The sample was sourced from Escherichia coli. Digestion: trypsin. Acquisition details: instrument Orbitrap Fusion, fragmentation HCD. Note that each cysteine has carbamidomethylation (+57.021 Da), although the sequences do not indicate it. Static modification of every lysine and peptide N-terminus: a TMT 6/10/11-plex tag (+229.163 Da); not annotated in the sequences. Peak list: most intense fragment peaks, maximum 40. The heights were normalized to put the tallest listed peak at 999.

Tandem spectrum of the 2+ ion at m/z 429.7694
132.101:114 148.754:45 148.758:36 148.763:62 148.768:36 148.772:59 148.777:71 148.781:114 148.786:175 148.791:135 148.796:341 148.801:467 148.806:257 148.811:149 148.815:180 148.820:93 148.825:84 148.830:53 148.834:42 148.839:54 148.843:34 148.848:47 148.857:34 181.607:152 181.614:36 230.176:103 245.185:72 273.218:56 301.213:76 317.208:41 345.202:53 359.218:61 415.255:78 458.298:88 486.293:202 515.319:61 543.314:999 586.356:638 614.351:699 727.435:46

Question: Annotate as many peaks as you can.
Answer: 132.101 = y1, 245.185 = y2, 301.213 = b1, 415.255 = b3, 486.293 = b4, 543.314 = b5, 614.351 = b6, 727.435 = b7, 273.218 = a1, 458.298 = a4, 515.319 = a5, 586.356 = a6

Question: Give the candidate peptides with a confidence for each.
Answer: AGGAGALL (confidence 99%)

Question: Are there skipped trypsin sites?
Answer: It has none.